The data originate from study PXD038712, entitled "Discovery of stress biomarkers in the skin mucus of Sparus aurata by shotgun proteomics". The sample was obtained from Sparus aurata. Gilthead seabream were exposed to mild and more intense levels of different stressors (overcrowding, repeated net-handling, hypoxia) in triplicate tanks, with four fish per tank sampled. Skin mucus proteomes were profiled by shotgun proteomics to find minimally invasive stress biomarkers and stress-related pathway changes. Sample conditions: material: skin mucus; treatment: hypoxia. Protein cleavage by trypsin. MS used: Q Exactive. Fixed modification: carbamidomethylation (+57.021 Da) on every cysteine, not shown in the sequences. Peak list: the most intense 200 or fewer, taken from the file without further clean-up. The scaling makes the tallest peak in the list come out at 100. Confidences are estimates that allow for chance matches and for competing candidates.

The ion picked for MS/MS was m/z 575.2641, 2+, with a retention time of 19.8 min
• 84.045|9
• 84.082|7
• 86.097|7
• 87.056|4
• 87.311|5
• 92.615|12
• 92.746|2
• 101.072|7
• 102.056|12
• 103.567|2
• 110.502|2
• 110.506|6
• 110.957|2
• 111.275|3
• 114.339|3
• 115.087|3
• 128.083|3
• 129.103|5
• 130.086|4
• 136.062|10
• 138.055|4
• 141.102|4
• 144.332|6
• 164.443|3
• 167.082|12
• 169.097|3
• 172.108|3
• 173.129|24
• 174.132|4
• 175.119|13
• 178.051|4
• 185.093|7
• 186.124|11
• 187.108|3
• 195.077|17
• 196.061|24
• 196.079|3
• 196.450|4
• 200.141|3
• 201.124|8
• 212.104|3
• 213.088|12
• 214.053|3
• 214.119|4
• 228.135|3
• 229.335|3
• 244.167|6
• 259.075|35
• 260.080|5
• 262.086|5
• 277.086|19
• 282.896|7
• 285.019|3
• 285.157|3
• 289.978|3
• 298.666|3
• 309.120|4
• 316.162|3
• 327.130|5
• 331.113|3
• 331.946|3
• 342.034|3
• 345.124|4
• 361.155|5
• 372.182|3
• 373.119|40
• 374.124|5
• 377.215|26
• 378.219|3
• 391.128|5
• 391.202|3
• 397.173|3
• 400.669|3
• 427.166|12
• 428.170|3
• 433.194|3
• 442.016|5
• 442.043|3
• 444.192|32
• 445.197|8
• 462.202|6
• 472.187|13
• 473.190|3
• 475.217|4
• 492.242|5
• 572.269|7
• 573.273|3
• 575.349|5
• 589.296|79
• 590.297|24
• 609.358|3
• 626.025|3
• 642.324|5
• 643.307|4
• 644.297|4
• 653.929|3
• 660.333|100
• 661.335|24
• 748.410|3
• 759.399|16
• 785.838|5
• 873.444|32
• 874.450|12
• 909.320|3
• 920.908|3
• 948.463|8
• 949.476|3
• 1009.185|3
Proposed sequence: EM(ox)NVAPDTTR [99%]
Chemical formula: C45H76N14O19S | Calculated monoisotopic mass: 1148.5132 Da | Precursor error: +0.4 ppm | Share of listed intensity explained: 58% | Bonds covered: 7 of 9 | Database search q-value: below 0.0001 | Precursor neutral mass: 1148.514 Da | Stretches of unproven order: E1-M2
Labelled peaks: 175.119 [y1 +R] | 377.215 [y3 +TT] | 492.242 [y4 +D] | 589.296 [y5 +P] | 660.333 [y6 +A] | 759.399 [y7 +V] | 873.444 [y8 +N] | 277.086 [b2 +EM(ox)] | 391.128 [b3 +N] | 475.217 [y4-NH3] | 572.269 [y5-NH3] | 642.324 [y6-H2O] | 643.307 [y6-NH3] | 213.088 [b2-CH4SO] | 259.075 [b2-H2O] | 327.130 [b3-CH4SO] | 373.119 [b3-H2O] | 472.187 [b4-H2O] | 102.056 [a1] | 141.102 [int(AP-CO)] | 169.097 [int(AP)] | 186.124 [int(NV-CO)] | 214.119 [int(NV)] | 262.086 [int(M(ox)N)] | 285.157 [int(NVA)] | 361.155 [int(M(ox)NV)] | 84.045 [imm E-H2O] | 87.056 [imm N] | 260.080 [b2-H2O iso1] | 374.124 [b3-H2O iso1] | 378.219 [y3 iso1] | 473.190 [b4-H2O iso1] | 573.273 [y5-NH3 iso1] | 590.297 [y5 iso1] | 661.335 [y6 iso1] | 874.450 [y8 iso1]